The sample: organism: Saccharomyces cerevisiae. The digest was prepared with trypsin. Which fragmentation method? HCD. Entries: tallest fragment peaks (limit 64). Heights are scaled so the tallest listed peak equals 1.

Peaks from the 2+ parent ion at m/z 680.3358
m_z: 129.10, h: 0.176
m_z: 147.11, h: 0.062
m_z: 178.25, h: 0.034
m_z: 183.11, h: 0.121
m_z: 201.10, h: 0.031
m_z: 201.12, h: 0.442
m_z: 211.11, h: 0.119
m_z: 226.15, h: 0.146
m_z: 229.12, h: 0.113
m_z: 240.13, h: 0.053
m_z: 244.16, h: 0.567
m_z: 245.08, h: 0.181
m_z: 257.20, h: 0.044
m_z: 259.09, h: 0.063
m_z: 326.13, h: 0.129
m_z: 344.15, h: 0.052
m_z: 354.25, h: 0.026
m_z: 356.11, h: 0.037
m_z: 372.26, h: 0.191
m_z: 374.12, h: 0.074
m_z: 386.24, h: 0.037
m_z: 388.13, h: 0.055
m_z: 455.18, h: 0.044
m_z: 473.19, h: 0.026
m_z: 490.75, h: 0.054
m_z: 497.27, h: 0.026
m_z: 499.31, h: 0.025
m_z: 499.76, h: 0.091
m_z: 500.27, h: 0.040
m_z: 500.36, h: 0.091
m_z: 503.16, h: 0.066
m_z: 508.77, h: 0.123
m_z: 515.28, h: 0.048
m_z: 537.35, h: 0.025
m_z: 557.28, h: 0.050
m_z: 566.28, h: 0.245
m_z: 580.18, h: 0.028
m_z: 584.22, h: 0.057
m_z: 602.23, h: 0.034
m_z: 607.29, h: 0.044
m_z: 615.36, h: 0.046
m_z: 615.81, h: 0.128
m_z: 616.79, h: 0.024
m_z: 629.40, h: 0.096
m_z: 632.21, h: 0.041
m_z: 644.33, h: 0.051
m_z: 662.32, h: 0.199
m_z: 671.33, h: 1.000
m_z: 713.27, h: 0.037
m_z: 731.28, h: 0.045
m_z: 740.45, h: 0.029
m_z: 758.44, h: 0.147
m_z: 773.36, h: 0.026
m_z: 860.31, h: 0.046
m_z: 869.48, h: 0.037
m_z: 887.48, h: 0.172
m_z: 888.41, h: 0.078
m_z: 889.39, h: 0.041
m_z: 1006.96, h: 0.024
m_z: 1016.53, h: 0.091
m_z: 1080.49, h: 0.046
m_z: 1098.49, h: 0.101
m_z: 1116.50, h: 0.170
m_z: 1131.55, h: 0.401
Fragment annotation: 129.10: y1-H2O; 147.11: y1; 201.12: a2; 211.11: b2-H2O; 226.15: y2-H2O; 229.12: b2; 244.16: y2; 245.08: int. DE; 257.20: int. KK; 259.09: int. EE; 326.13: b3-H2O; 344.15: b3; 354.25: y3-H2O; 356.11: int. DEE-H2O; 372.26: y3; 374.12: int. DEE; 386.24: int. EKK; 388.13: int. EEE; 455.18: b4-H2O; 473.19: b4; 499.76: y8-H2O 2+; 500.36: y4; 503.16: int. DEEE; 508.77: y8 2+; 515.28: int. EEKK; 557.28: y9-H2O 2+; 566.28: y9 2+; 584.22: b5-H2O; 602.23: b5; 615.81: y10 2+; 629.40: y5; 671.33: precursor-H2O 2+; 713.27: b6-H2O; 731.28: b6; 758.44: y6; 860.31: b7; 869.48: y7-H2O; 887.48: y7; 1016.53: y8; 1098.49: b9-H2O; 1116.50: b9; 1131.55: y9
Peptide call: EVDEEEEKKPK
Reliability: 99%
Elemental formula: C57H94N14O24
Residues the ladder does not order: none